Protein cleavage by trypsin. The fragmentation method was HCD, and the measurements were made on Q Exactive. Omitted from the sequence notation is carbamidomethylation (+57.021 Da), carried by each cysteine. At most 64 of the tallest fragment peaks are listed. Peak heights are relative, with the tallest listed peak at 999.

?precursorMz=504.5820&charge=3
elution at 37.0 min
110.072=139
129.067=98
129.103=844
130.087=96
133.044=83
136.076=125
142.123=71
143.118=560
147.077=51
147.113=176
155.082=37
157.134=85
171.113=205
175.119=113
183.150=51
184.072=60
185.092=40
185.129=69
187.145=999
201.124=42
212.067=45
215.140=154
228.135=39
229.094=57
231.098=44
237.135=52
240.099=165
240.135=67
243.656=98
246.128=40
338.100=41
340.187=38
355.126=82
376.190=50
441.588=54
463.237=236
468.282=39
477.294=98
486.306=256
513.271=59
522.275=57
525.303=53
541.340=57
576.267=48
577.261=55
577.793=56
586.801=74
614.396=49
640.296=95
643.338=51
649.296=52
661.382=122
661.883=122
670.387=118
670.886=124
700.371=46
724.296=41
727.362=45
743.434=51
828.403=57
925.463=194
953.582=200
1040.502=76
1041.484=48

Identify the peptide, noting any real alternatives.
TIEQDPTSDKSYK
Confidence in the match: confident, 99%

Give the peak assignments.
y1 147.113, y4 525.303, y6 727.362, y7 828.403, y8 925.463, y8^2+ 463.237, y9 1040.502, y11^2+ 649.296, b2 215.140, y1-H2O 129.103, y1-NH3 130.087, y2-NH3^2+ 147.077, y10-NH3^2+ 576.267, y11-H2O^2+ 640.296, a2 187.145, Y immonium 136.076

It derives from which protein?
Uncharacterized protein (NEMVEDRAFT_v1g243073, A7S5V7), residues 4 to 16.